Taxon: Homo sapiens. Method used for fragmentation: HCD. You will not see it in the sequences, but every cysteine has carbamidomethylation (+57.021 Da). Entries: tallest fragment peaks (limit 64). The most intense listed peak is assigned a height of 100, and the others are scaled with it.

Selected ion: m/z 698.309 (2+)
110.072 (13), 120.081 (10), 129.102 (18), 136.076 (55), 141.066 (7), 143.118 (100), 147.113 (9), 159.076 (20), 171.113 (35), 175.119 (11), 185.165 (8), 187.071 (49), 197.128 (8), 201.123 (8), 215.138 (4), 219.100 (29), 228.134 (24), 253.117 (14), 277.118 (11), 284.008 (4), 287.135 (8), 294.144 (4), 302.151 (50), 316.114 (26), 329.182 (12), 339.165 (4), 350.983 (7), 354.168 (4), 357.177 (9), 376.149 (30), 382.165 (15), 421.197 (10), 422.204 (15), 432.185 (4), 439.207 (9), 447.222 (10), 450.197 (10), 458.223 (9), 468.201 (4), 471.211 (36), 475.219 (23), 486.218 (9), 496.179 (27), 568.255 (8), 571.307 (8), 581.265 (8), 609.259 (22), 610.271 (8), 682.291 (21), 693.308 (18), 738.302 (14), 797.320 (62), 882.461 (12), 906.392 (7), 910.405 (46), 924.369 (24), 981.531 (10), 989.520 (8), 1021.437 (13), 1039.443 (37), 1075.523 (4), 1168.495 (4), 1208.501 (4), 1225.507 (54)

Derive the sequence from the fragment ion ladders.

The 2+ precursor ion, m/z 698.309, has neutral mass 1394.603 Da.

Reading from the C-terminal end, the y series starts at water plus a proton (19.018):
y2 302.151: +283.133 = a gap that could be P + W
y3 439.207: +137.056 = H
y4 568.255: +129.048 = E
y5 682.291: +114.036 = N
y6 797.320: +115.029 = D
y7 910.405: +113.085 = L/I
y8 1039.443: +129.038 = E
y9 1168.495: +129.052 = E
y10 1225.507: +57.012 = G
Delta (MH+ - last y): 170.10 = a gap that could be A + V, or G + L/I

b series, N-terminal end first, starting from the mass of a proton (1.007):
b2 171.113: +170.106 = a gap that could be A + V, or G + L/I
b3 228.134: +57.021 = G
b4 357.177: +129.043 = E
b5 486.218: +129.041 = E

Combined: <gap 170.106>GEELDNEH<gap 283.133>. These steps give only the mass of each gap. Read L as L or I.

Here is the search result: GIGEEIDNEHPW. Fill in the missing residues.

The gap of 170.106 is GI, calculated 170.106.
The gap of 283.133 is PW, calculated 283.132.
Peptide mass: 1394.610 Da (calculated).

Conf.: almost certain
Peak annotations: immonium H 110.072 | a2 143.118 | internal GE-CO 159.076 | b2 171.113 | internal GE 187.071 | b3 228.134 | y2 302.151 | internal GEE 316.114 | a4 329.182 | b4-H2O 339.165 | b4 357.177 | y3-H2O 421.197 | y3 439.207 | a5 458.223 | b5-H2O 468.201 | b5 486.218 | internal DNEH 496.179 | y4 568.255 | y5 682.291 | y6 797.320 | y7 910.405 | y8-H2O 1021.437 | y8 1039.443 | y9 1168.495 | y10-NH3 1208.501 | y10 1225.507